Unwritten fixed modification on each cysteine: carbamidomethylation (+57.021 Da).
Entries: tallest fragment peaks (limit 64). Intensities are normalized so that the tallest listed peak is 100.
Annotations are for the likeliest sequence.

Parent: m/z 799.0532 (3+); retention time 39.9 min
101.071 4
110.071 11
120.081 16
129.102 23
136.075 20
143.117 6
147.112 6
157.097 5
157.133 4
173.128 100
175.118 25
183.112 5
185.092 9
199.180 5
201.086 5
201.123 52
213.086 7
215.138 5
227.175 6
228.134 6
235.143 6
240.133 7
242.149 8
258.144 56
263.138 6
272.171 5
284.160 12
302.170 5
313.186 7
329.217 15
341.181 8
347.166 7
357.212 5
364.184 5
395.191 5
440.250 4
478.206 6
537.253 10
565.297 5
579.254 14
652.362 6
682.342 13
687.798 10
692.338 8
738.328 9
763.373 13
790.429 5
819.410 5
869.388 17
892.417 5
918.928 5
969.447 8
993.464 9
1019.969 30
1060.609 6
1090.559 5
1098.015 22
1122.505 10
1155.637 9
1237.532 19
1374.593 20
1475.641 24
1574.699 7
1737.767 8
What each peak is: {"175.118": "y1 +R", "347.166": "y3 +GD", "478.206": "y4 +M", "579.254": "y5 +T", "692.338": "y6 +L", "763.373": "y7 +A", "892.417": "y8 +E", "993.464": "y9 +T", "1122.505": "y10 +Q[Deamidated]", "1237.532": "y11 +D", "1374.593": "y12 +H", "687.798": "y12 2+", "1475.641": "y13 +T", "738.328": "y13 2+", "1574.699": "y14 +V", "1737.767": "y15 +Y", "869.388": "y15 2+", "918.928": "y16 2+ +V", "969.447": "y17 2+ +T", "1019.969": "y18 2+ +T", "1098.015": "y20 2+ +GV", "201.123": "b2 +SL", "258.144": "b3 +G", "357.212": "b4 +V", "183.112": "b2-H2O", "240.133": "b3-H2O", "440.250": "b5-H2O", "173.128": "a2", "329.217": "a4", "129.102": "internal-GV-CO", "157.097": "internal-GV", "201.086": "internal-EA", "215.138": "internal-LT", "235.143": "internal-VY-CO", "263.138": "internal-VY", "284.160": "internal-VTT-H2O", "302.170": "internal-VTT", "364.184": "internal-TVY", "110.071": "H immonium", "136.075": "Y immonium"}
Peptide call: SLGVTTVYVTHDQ[Deamidated]TEALTMGDR
Match confidence: near certain
Mass error: +0.2 ppm
Intensity explained: 79%
Bond coverage: 19 of 21
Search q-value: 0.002
Observed mass: 2394.138 Da

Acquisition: Sample conditions: organism: Homo sapiens; material: ancient dental calculus; protein fraction: insoluble (GuHCl). The protein sample was treated with trypsin for digestion.